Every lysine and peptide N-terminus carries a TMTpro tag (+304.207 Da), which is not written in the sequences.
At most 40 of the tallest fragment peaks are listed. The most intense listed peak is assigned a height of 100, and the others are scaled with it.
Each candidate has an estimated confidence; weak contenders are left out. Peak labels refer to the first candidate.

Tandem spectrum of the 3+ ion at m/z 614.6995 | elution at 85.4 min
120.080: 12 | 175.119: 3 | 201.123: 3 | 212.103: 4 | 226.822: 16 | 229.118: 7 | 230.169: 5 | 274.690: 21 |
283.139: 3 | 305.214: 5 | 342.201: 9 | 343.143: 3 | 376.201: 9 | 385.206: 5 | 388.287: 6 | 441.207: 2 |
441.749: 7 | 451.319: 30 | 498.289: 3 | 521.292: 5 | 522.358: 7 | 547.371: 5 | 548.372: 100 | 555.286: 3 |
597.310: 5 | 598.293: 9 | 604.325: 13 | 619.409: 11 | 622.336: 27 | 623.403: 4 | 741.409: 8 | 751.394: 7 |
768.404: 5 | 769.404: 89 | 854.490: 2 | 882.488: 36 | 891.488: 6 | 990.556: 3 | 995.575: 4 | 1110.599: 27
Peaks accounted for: 451.319 y1 | 548.372 y2 | 274.690 y2 2+ | 619.409 y3 | 521.292 b2 | 622.336 b3 | 769.404 b4 | 882.488 b5 | 995.575 b6 | 1110.599 b7 | 604.325 b3-H2O | 751.394 b4-H2O | 741.409 a4 | 854.490 a5 | 201.123 internal LD-CO | 229.118 internal LD | 342.201 internal ILD | 120.080 imm(F) | 305.214 intact tag
Hits:
1. SETFILDLAPK: secure, 99%
Chemical formula: C73[13C]14H142N14[15N]4O24; Calculated mass: 1841.0795 Da; Share of listed intensity explained: 79%; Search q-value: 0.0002; Stretches of unproven order: S1-E2

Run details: Proteolytic enzyme: trypsin. The spectra were recorded on Orbitrap Fusion Lumos.